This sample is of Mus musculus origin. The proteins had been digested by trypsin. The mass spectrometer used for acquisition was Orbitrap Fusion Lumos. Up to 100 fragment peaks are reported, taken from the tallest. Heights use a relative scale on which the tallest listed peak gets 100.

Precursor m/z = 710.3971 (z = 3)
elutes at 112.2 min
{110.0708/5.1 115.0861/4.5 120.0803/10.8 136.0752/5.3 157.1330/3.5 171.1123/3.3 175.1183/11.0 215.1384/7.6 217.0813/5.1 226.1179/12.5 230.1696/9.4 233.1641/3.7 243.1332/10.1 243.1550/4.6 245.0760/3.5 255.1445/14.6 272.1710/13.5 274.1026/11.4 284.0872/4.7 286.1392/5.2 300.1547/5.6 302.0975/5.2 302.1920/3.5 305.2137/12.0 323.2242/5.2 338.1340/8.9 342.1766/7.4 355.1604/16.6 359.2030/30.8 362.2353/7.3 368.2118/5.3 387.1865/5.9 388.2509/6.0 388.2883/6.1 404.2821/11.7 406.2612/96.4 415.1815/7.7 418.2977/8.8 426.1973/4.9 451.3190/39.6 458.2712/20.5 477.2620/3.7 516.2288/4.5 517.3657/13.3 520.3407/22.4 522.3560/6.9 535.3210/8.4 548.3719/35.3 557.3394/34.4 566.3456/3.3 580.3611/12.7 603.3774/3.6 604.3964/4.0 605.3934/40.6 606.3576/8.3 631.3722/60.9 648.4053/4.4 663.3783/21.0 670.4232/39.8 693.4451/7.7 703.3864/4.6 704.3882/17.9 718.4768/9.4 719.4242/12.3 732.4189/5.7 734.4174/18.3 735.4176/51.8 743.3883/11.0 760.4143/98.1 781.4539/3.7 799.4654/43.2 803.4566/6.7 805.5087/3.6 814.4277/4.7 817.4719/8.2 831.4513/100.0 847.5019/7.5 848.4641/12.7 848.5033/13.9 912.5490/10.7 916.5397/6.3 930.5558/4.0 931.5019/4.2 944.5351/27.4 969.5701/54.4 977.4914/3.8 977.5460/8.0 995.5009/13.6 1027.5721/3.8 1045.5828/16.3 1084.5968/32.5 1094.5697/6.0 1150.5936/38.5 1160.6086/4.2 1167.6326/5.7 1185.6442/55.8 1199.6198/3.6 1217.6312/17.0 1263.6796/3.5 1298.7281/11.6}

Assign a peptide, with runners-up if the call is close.
[TMTpro]-TPQEAITDGLEIVVSPR
Conf.: 99%
Could also be: none found

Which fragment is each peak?
175.1183 is y1 +R, 272.1710 is y2 +P, 359.2030 is y3 +S, 458.2712 is y4 +V, 557.3394 is y5 +V, 670.4232 is y6 +I, 799.4654 is y7 +E, 912.5490 is y8 +L, 969.5701 is y9 +G, 1084.5968 is y10 +D, 1185.6442 is y11 +T, 1298.7281 is y12 +I, 406.2612 is b1 +[TMTpro]-T, 631.3722 is b3 +PQ, 760.4143 is b4 +E, 831.4513 is b5 +A, 944.5351 is b6 +I, 1045.5828 is b7 +T, 1160.6086 is b8 +D, 1217.6312 is b9 +G, 255.1445 is y2-NH3, 342.1766 is y3-NH3, 781.4539 is y7-H2O, 1167.6326 is y11-H2O, 743.3883 is b4-NH3, 814.4277 is b5-NH3, 1027.5721 is b7-H2O, 1199.6198 is b9-H2O, 603.3774 is a3, 732.4189 is a4, 803.4566 is a5, 916.5397 is a6, 704.3882 is prec-H2O³⁺, 171.1123 is int. GL, 215.1384 is int. IT, 217.0813 is int. TD, 226.1179 is int. PQ, 243.1332 is int. LE, 274.1026 is int. TDG, 286.1392 is int. DGL, 300.1547 is int. GLE, 355.1604 is int. PQE, 387.1865 is int. ITDG, 415.1815 is int. DGLE, 426.1973 is int. PQEA, 305.2137 is cleaved tag
Likely interfering peptide: [TMTpro]-VMAGALEGDLFIGPK[TMTpro] (3+), giving 451.3190 is y1, 535.3210 is b2, 548.3719 is y2, 605.3934 is y3, 606.3576 is b3, 663.3783 is b4, 718.4768 is y4, 734.4174 is b5, 847.5019 is b6